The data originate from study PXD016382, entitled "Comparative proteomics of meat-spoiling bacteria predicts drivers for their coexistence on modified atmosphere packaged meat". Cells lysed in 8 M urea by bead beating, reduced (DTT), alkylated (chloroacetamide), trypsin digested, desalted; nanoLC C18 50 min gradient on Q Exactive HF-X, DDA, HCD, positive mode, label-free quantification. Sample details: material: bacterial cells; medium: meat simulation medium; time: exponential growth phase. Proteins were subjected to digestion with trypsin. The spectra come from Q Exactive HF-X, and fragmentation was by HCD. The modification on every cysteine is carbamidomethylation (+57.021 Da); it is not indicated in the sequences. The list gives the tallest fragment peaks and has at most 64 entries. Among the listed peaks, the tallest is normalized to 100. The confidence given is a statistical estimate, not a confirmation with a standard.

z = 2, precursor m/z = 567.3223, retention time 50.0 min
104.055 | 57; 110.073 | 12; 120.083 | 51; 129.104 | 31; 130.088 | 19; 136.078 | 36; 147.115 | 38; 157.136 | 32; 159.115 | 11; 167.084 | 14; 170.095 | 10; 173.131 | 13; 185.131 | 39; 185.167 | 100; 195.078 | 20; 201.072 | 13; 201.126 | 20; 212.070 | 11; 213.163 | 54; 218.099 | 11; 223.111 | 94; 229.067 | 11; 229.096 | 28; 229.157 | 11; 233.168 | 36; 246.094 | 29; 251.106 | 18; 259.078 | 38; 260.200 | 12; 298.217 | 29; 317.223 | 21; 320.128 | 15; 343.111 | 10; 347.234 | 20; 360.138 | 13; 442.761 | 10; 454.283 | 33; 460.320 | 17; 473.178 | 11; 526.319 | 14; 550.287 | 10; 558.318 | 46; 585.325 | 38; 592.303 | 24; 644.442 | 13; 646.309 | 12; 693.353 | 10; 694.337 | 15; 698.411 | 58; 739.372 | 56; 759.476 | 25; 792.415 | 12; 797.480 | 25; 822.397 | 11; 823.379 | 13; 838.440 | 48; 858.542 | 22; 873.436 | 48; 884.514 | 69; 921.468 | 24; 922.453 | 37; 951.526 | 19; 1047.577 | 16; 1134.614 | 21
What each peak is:
147.115: y1
260.200: y2
347.234: y3
460.320: y4
644.442: y6
759.476: y7
858.542: y8
129.104: y1-H2O
130.088: y1-NH3
259.078: b2-NH3
473.178: b4-NH3
558.318: parent-H2O 2+
104.055: M immonium
Plausible peptides:
1. QM(ox)VDAILSLK - 0.99
PTMs: oxidation on M2
Mass error: +12.2 ppm
Intensity explained: 20%
Precursor neutral mass: 1132.630 Da
Order not fixed by the main ion series: Q1-M2, A5-I6